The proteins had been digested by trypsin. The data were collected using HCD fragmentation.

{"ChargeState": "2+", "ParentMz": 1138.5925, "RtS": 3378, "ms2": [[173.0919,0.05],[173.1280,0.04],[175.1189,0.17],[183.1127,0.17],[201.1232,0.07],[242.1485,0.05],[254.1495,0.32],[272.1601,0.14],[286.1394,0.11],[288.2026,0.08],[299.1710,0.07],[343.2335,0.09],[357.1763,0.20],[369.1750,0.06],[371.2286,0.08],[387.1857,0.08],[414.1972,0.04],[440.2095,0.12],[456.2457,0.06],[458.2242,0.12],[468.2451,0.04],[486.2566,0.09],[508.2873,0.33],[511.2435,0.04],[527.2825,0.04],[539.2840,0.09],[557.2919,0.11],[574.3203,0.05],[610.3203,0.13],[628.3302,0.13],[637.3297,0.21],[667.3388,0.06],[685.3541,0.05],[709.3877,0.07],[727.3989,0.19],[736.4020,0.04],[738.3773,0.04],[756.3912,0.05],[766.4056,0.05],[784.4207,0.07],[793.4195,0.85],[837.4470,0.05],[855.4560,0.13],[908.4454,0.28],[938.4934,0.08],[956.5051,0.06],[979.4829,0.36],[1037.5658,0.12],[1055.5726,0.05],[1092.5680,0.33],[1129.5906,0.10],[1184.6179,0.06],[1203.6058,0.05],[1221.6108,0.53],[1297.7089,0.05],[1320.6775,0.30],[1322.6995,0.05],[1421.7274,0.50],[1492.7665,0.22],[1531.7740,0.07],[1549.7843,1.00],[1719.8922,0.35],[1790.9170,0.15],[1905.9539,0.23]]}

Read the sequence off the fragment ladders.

Precursor m/z = 1138.5925, charge = 2+, neutral mass = 2275.170 Da.

y ladder from the C-terminus, baseline water + proton = 19.018:
y1 175.1189: +156.1011 = R
y2 288.2026: +113.0837 = L/I
y4 508.2873: +220.0847 = possibly G + Y (order not shown)
y5 637.3297: +129.0424 = E
y6 736.4020: +99.0723 = V
y7 793.4195: +57.0175 = G
y8 908.4454: +115.0259 = D
y9 979.4829: +71.0375 = A
y10 1092.5680: +113.0851 = L/I
y11 1221.6108: +129.0428 = E
y12 1320.6775: +99.0667 = V
y13 1421.7274: +101.0499 = T
y14 1492.7665: +71.0391 = A
y15 1549.7843: +57.0178 = G
y(n) 1719.8922: +170.1079 = possibly A + V, or G + L/I (order not shown)
y(n) 1790.9170: +71.0248 = A
y(n) 1905.9539: +115.0369 = D
From the last y ion to the whole peptide (MH+): 370.22 = a gap that this step does not resolve

b series (read from the N-terminus; start 1.007, a proton):
b2 201.1232: +200.1159 = possibly L/I + S, or T + V (order not shown)
b3 272.1601: +71.0369 = A
b4 371.2286: +99.0685 = V
b5 486.2566: +115.0280 = D
b6 557.2919: +71.0353 = A
b(n) 727.3989: +170.1070 = possibly A + V, or G + L/I (order not shown)
b(n) 784.4207: +57.0218 = G
b(n) 855.4560: +71.0353 = A
b(n) 956.5051: +101.0491 = T
b(n) 1055.5726: +99.0675 = V
b(n) 1184.6179: +129.0453 = E
b(n) 1297.7089: +113.0910 = L/I

That gives <gap 200.1159>AVDA<gap 170.1070>GATVELADGVE<gap 220.0847>LR; these steps do not settle the rest. L = Leu or Ile.

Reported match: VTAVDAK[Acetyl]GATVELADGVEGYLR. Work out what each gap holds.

The gap of 200.1159 is VT, calculated 200.116.
The gap of 170.1070 is K[Acetyl], calculated 170.106.
The gap of 220.0847 is GY, calculated 220.085.
The peptide's calculated mass is 2275.170 Da.

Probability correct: 90%
Peak assignments: 173.0919 (internal-TA); 173.1280 (a2); 175.1189 (y1); 183.1127 (b2-H2O); 201.1232 (b2); 242.1485 (internal-AK[Acetyl]); 254.1495 (b3-H2O); 272.1601 (b3); 286.1394 (internal-AVD); 288.2026 (y2); 299.1710 (internal-AK[Acetyl]G); 343.2335 (a4); 357.1763 (internal-DAK[Acetyl]); 371.2286 (b4); 387.1857 (internal-TAVD); 414.1972 (internal-DAK[Acetyl]G); 456.2457 (internal-VDAK[Acetyl]); 468.2451 (b5-H2O); 486.2566 (b5); 508.2873 (y4); 539.2840 (b6-H2O); 557.2919 (b6); 637.3297 (y5); 709.3877 (b7-H2O); 727.3989 (b7); 736.4020 (y6); 738.3773 (y14-NH3++); 766.4056 (b8-H2O); 784.4207 (b8); 793.4195 (y7); 837.4470 (b9-H2O); 855.4560 (b9); 908.4454 (y8); 938.4934 (b10-H2O); 956.5051 (b10); 979.4829 (y9); 1037.5658 (b11-H2O); 1055.5726 (b11); 1092.5680 (y10); 1129.5906 (precursor-H2O++); 1184.6179 (b12); 1203.6058 (y11-H2O); 1221.6108 (y11); 1297.7089 (b13); 1320.6775 (y12); 1421.7274 (y13); 1492.7665 (y14); 1531.7740 (y15-H2O); 1549.7843 (y15); 1719.8922 (y16); 1790.9170 (y17); 1905.9539 (y18)